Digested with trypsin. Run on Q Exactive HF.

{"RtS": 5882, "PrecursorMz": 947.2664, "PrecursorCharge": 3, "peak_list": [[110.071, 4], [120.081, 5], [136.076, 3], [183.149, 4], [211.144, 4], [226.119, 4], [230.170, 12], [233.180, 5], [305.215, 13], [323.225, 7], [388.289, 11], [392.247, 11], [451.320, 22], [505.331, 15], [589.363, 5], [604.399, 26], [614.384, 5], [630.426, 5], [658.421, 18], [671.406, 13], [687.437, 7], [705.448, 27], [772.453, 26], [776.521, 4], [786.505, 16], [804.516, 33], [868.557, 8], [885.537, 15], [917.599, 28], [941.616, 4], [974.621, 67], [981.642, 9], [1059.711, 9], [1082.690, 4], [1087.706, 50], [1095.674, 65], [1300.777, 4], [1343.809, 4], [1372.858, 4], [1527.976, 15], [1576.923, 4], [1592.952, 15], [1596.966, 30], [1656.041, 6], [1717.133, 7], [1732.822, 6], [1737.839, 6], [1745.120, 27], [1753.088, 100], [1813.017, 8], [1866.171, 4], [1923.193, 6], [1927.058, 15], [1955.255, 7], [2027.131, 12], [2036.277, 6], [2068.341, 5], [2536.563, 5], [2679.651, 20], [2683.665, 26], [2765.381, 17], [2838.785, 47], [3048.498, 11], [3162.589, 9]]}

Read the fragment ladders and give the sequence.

The uncharged mass of the precursor at m/z 947.2664 (3+) is 2838.777 Da.

y series | from C-terminus | start H2O + H+ (19.018):
y1 451.320: +432.302 = K(+304.21)
y2 614.384: +163.064 = Y
y3 671.406: +57.022 = G
y4 772.453: +101.047 = T
y5 885.537: +113.084 = L/I
y7 1095.674: +210.137 = perhaps L/I + P (order unknown)
y8 1527.976: +432.302 = K(+304.21)
y9 1656.041: +128.065 = Q
y10 1753.088: +97.047 = P
y11 1866.171: +113.083 = L/I
y12 1923.193: +57.022 = G
y13 2036.277: +113.084 = L/I
Gap from the last y ion to MH+: 803.51 = an unassigned stretch

b series (read from the N-terminus; start 1.007, a proton):
b1 392.247: +391.240 = S with the terminal +304.21
b2 505.331: +113.084 = L/I
b3 604.399: +99.068 = V
b4 705.448: +101.049 = T
b5 804.516: +99.068 = V
b6 917.599: +113.083 = L/I
b7 974.621: +57.022 = G
b8 1087.706: +113.085 = L/I
b? 1745.120: +657.414 = an unassigned stretch
b? 1955.255: +210.135 = perhaps L/I + P (order unknown)
b? 2068.341: +113.086 = L/I

Sequence with mass gaps: [TMTpro]-SLVTVLGLPQK[TMTpro][210.135 Da]LTGYK[TMTpro]. Leu and Ile weigh the same, so both are written L.

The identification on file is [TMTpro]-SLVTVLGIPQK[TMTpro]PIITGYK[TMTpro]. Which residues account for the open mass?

- PI: calculated 210.137, observed 210.135
Calculated mass 2838.777 Da; observed 2838.777 Da.

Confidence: secure, 99%
Identified fragments: y1 451.320, y2 614.384, y3 671.406, y4 772.453, y5 885.537, y7 1095.674, y8 1527.976, y9 1656.041, y10 1753.088, y11 1866.171, y12 1923.193, y13 2036.277, b1 392.247, b2 505.331, b3 604.399, b4 705.448, b5 804.516, b6 917.599, b7 974.621, b8 1087.706, b11 1745.120, b13 1955.255, b14 2068.341, b4-H2O 687.437, b5-H2O 786.505, a5 776.521, a8 1059.711, a11 1717.133, internal IP-CO 183.149, internal IP 211.144, internal PQ 226.119, internal PQK[TMTpro] 658.421, internal PQK[TMTpro]PI 868.557, internal PQK[TMTpro]PII 981.642, immonium Y 136.076, whole tag 305.215